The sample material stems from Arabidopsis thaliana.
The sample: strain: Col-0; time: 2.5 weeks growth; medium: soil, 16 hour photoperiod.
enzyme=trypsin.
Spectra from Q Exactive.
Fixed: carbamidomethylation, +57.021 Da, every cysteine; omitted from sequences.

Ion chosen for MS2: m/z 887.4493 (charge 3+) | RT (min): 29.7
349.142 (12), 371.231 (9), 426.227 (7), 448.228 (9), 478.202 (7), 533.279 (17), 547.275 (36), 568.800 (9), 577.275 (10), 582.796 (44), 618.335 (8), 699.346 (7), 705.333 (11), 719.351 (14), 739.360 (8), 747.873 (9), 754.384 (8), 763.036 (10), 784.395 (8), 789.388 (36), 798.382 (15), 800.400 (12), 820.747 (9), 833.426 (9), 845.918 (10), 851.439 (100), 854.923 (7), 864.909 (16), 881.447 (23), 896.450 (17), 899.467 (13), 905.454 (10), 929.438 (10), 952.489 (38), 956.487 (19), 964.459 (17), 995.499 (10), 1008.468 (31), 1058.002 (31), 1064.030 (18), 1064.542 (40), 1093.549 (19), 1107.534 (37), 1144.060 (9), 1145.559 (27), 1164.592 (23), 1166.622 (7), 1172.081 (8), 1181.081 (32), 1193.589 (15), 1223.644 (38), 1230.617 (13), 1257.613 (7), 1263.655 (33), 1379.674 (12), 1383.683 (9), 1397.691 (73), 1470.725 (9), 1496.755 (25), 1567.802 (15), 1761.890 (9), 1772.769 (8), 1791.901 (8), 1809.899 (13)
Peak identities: 754.384: y7 | 851.439: y8 | 426.227: y8^2 | 952.489: y9 | 1166.622: y11 | 1223.644: y12 | 1383.683: y13 | 1496.755: y14 | 1567.802: y15 | 784.395: y15^2 | 1761.890: y17 | 881.447: y17^2 | 995.499: y19^2 | 1064.030: y20^2 | 1145.559: y21^2 | 1181.081: y22^2 | 1230.617: y23^2 | 820.747: y23^3 | 371.231: b4 | 800.400: b7 | 899.467: b8 | 956.487: b9 | 1093.549: b10 | 547.275: b10^2 | 1164.592: b11 | 582.796: b11^2 | 719.351: b13^2 | 747.873: b14^2 | 798.382: b15^2 | 854.923: b16^2 | 1809.899: b17 | 905.454: b17^2 | 1144.060: b22^2 | 1193.589: b23^2 | 1257.613: b24^2 | 833.426: y8-H2O | 1172.081: y22-H2O^2 | 789.388: b15-H2O^2 | 845.918: b16-H2O^2 | 1791.901: b17-H2O | 896.450: b17-H2O^2 | 577.275: int(PGHDAV)
Candidate: SLVAYHEVGHAICGTLTPGHDAVQK
P(correct): 0.99
Mods: only the fixed ones; Monoisotopic mass: 2659.3177 Da; Mass error: +3.2 ppm; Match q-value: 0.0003; Observed mass: 2659.326 Da; Order not fixed by the main ion series: S1-L2, G19-A22